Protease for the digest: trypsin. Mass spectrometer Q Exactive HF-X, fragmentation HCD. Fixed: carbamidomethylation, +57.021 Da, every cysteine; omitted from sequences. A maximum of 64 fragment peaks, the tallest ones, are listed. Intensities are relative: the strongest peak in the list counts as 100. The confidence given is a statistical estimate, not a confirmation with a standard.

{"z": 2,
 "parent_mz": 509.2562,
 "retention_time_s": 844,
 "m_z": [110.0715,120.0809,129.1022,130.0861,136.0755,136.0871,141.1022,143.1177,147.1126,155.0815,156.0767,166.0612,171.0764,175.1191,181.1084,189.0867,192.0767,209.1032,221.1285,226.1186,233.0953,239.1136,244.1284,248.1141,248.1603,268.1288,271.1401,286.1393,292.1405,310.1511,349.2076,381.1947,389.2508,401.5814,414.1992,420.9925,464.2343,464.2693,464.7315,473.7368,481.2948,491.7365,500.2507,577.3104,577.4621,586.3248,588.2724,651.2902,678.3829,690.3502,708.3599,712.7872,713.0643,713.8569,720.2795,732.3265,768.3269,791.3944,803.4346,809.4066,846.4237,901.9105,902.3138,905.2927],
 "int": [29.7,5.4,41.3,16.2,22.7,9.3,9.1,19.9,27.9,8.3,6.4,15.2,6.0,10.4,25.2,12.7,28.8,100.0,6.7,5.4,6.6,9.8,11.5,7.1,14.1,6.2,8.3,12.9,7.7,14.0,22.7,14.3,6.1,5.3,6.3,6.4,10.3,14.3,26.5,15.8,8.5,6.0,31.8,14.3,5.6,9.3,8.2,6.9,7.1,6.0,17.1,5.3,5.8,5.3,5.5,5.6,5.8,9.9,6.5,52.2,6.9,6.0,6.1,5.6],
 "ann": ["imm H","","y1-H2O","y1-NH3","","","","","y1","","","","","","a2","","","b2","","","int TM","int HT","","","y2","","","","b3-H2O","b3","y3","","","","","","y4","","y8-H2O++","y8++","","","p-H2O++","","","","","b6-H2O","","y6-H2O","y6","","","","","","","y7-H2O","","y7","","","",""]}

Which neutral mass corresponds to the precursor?
Mass (neutral) 1016.498 Da, computed as (m/z − 1.00728) × 2.

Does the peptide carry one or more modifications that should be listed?
No, none.

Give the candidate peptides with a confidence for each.
AHTMIDTTK
Certainty: 99%